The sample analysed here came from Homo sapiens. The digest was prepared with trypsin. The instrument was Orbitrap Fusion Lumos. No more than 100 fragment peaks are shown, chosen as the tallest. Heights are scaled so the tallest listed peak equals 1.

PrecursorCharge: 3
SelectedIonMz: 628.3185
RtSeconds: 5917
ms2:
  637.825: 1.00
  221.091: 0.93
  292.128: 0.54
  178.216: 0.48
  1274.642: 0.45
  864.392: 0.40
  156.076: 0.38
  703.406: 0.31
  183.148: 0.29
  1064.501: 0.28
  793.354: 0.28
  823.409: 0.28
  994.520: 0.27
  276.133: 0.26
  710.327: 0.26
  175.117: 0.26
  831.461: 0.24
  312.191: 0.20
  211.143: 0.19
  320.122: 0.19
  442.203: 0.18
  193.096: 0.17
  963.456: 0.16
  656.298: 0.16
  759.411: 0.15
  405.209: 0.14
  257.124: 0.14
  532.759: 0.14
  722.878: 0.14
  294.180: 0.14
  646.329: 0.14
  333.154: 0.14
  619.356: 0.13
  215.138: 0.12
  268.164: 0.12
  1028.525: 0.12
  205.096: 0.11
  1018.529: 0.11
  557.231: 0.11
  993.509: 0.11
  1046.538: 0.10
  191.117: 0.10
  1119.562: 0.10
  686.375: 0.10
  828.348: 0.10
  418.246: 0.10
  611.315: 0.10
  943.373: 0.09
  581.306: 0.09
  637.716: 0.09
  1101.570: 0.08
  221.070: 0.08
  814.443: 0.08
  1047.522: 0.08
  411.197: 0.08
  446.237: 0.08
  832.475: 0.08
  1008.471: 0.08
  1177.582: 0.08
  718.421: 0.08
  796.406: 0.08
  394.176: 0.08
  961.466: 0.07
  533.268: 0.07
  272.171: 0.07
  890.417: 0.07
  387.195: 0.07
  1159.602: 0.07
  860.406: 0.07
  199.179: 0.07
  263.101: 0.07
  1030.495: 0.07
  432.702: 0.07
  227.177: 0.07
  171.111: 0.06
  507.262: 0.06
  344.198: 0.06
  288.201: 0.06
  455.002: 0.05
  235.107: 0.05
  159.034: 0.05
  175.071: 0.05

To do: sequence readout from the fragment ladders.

Precursor neutral mass is 1881.934 Da (m/z 628.3185, charge state 3+).

y-ion series, C-terminus onward, starting at 19.018 (water plus a proton):
y1 156.076: +137.058 = H
y2 257.124: +101.048 = T
y4 442.203: +185.079 = possibly A + N, or G + Q
y5 557.231: +115.028 = D
y6 656.298: +99.067 = V
y7 793.354: +137.056 = H
y8 864.392: +71.038 = A
y9 963.456: +99.064 = V
y10 1064.501: +101.045 = T
y11 1177.582: +113.081 = L/I
y12 1274.642: +97.060 = P
How far from the last y ion to MH+? 608.30 = an unread stretch

The b series is read from the N-terminus and starts from a proton (1.007):
b2 221.091: +220.084 = possibly G + Y
b3 292.128: +71.037 = A

Joining the ladders at b 292.128 and y 1274.642: 317.18 = an unread stretch

Result: <gap 220.084>A<gap 317.18>PLTVAHVD<gap 185.079>TH, incomplete where a mass is shown. L stands for leucine or isoleucine, which have the same mass.

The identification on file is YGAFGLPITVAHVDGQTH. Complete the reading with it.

YG weighs 220.085, for the gap of 220.084.
FGL weighs 317.174, for the gap of 317.18.
GQ weighs 185.080, for the gap of 185.079.
Total: 1881.937 Da calculated, 1881.934 Da from the precursor.

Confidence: 99%
Interpreted peaks: 156.08 [y1], 257.12 [y2], 193.10 [y3++], 442.20 [y4], 557.23 [y5], 656.30 [y6], 793.35 [y7], 864.39 [y8], 432.70 [y8++], 963.46 [y9], 1064.50 [y10], 532.76 [y10++], 1177.58 [y11], 1274.64 [y12], 637.83 [y12++], 722.88 [y14++], 796.41 [y15++], 221.09 [b2], 292.13 [b3], 823.41 [y16-NH3++], 171.11 [GL internal], 183.15 [LP-CO internal], 205.10 [FG internal], 211.14 [LP internal], 215.14 [IT internal], 268.16 [GLP internal], 276.13 [GAF internal], 294.18 [PIT-H2O internal], 312.19 [PIT internal], 333.15 [GAFG internal], 619.36 [PITVAH internal]